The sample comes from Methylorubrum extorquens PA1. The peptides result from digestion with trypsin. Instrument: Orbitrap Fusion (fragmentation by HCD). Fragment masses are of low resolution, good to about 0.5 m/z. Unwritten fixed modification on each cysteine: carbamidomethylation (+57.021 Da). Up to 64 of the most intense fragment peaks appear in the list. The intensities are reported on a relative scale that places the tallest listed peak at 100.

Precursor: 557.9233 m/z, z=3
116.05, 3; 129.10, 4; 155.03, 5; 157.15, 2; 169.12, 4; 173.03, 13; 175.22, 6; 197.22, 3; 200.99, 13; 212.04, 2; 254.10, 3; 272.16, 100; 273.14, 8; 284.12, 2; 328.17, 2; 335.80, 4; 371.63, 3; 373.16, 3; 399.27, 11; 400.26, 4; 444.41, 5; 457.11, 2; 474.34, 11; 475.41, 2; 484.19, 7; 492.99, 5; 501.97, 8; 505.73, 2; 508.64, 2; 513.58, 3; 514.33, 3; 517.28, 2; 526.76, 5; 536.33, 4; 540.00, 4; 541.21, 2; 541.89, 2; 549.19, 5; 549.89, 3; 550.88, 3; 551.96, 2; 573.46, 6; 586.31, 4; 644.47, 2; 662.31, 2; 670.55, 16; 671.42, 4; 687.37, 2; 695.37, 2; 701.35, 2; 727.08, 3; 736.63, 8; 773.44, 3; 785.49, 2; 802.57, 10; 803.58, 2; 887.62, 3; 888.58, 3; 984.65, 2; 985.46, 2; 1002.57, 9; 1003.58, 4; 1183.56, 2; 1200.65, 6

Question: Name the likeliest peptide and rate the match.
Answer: AESEREANDPVSDPR
Match probability: 99%
Other possibilities: none in contention

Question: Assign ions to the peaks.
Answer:
175.22 y1
272.16 y2
474.34 y4
670.55 y6
335.80 y6^2
785.49 y7
736.63 y13^2
200.99 b2
773.44 b7
887.62 b8
444.41 b8^2
1002.57 b9
501.97 b9^2
399.27 b4-H2O
173.03 a2
400.26 b4-H2O M+1
475.41 y4 M+1
671.42 y6 M+1
1003.58 b9 M+1

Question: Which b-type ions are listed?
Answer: b2, b7, b8 and b9.

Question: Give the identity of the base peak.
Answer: The identity of the m/z 272.16 peak is y2: the last 2 residues (PR), charge 1+.

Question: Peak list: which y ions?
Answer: y1, y2, y4, y6, y7 and y13.

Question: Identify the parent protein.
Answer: TetR family transcriptional regulator (KEC54_09415, A0AAX3WJY2), residues 14 to 28; the same sequence is also encoded elsewhere (other genes: 1).